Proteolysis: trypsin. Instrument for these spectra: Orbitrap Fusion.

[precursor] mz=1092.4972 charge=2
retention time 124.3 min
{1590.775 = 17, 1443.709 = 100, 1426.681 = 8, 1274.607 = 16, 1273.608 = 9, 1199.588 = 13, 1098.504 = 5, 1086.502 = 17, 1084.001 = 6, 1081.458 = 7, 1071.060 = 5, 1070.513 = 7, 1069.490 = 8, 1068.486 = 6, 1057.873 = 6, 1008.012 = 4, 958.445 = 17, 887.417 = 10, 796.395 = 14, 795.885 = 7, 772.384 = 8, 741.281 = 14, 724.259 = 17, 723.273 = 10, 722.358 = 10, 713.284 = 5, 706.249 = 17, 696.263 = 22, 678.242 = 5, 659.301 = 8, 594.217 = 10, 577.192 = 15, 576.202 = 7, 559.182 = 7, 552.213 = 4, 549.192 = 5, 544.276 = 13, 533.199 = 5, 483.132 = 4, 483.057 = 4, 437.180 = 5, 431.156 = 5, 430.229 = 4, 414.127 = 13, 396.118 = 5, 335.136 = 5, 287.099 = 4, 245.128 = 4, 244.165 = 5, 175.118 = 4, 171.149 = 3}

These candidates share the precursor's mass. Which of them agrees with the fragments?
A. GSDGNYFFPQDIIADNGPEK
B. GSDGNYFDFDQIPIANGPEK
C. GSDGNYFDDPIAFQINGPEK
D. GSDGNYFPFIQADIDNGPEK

D, i.e. GSDGNYFPFIQADIDNGPEK. Counting the matched b and y ions gives 11 for A, 9 for B, 9 for C and 16 for D.

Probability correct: 99%
Assignments:
1443.709,y(13)
724.259,b(7)-NH3
1590.775,y(14)
1086.502,y(10)
958.445,y(9)
577.192,b(6)-NH3
741.281,b(7)
1199.588,y(11)
544.276,y(5)
414.127,b(5)-NH3
887.417,y(8)
594.217,b(6)
723.273,b(7)-H2O
722.358,y(13)++
659.301,y(6)
1069.490,y(10)-NH3
772.384,y(7)
1426.681,y(13)-NH3
576.202,b(6)-H2O
795.885,y(14)++
1081.458,b(10)-NH3
1068.486,y(10)-H2O
1098.504,b(10)
431.156,b(5)
335.136,int GNY
713.284,a(7)
430.229,y(4)
287.099,int DGN
245.128,int FP